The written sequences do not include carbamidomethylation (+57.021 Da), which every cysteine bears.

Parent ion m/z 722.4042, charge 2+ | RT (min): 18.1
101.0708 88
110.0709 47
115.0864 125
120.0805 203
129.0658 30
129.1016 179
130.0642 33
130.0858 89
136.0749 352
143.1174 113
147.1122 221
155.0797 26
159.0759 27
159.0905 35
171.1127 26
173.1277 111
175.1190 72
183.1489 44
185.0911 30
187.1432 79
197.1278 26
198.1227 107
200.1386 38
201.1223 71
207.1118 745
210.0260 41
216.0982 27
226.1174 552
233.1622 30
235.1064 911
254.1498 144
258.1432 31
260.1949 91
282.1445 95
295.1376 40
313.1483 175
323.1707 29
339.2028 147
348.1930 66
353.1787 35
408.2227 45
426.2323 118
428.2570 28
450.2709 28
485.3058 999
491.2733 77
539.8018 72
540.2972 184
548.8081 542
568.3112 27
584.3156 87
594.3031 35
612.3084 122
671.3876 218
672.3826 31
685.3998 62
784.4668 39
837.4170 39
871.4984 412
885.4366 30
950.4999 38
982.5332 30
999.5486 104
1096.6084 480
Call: AYIPQSLWPQIK
Match confidence: 99%
Next best: none in contention
Elemental formula: C70H106N16O17; Mass error: +1.1 ppm; Cleavages seen: 9 of 11; Protein: Delta-1-pyrroline-5-carboxylate dehydrogenase, mitochondrial (DDB_G0283293, Q54RA2); Location: 346-357; Neutral mass: 1442.794 Da; Order taken from the database: A1-Y2, P9-Q10
Peak annotations: {"y1+": 147.1122, "y2+": 260.1949, "y4+": 485.3058, "y5+": 671.3876, "y6+": 784.4668, "y7+": 871.4984, "y8+": 999.5486, "y9+": 1096.6084, "y9++": 548.8081, "b2+": 235.1064, "b3+": 348.1930, "y1-H2O+": 129.1016, "y1-NH3+": 130.0858, "y8-NH3+": 982.5332, "y8-H2O++": 491.2733, "y9-H2O++": 539.8018, "y9-NH3++": 540.2972, "a2+": 207.1118, "int SL-CO": 173.1277, "int PQ-CO": 198.1227, "int SL": 201.1223, "int QS": 216.0982, "int PQ": 226.1174, "int PQS-H2O": 295.1376, "int PQS": 313.1483, "int IPQ": 339.2028, "int IPQS": 426.2323, "int PQSLW": 612.3084, "imm(Q)": 101.0708, "imm(Y)": 136.0749, "imm(W)": 159.0905}

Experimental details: Species in the dataset: Dictyostelium discoideum and Salmonella enterica subsp. enterica serovar Typhimurium str. 14028S. Sample details: fraction: gel slice 5. The digesting enzyme was trypsin. Spectra were recorded on Q Exactive using HCD fragmentation.